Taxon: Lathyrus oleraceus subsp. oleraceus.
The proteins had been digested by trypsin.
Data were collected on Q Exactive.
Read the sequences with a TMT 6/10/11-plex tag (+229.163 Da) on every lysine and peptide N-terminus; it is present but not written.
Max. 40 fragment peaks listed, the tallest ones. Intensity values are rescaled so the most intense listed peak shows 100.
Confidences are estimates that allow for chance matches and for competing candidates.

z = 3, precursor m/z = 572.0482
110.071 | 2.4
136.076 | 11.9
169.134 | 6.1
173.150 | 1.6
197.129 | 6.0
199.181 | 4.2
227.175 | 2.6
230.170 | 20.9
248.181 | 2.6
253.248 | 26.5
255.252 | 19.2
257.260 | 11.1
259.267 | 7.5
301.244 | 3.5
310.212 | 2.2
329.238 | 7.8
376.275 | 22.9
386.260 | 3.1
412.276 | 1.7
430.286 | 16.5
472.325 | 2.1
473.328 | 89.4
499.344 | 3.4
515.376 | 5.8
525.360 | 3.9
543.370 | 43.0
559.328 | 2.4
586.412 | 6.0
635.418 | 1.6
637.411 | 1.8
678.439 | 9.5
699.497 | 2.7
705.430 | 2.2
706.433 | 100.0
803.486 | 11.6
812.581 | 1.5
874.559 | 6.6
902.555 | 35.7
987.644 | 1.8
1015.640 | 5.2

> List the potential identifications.
VTLYPVILLPK
Posterior probability: 99%

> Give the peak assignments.
136.076 [Imm-Y], 169.134 [int PV-CO], 197.129 [int PV], 199.181 [int IL-CO], 227.175 [int IL], 230.170 [tag ion], 301.244 [a1], 310.212 [int PVI], 329.238 [b1], 376.275 [y1], 412.276 [b2-H2O], 430.286 [b2], 473.328 [y2], 515.376 [a3], 525.360 [b3-H2O], 543.370 [b3], 586.412 [y3], 678.439 [a4], 699.497 [y4], 706.433 [b4], 803.486 [b5], 812.581 [y5], 874.559 [a6], 902.555 [b6], 987.644 [a7], 1015.640 [b7]

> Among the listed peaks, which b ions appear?
b1, b2, b3, b4, b5, b6 and b7.

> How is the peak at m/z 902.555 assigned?
m/z 902.555, ion b6, the first 6 residues (VTLYPV), charge 1+.

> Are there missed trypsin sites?
Zero.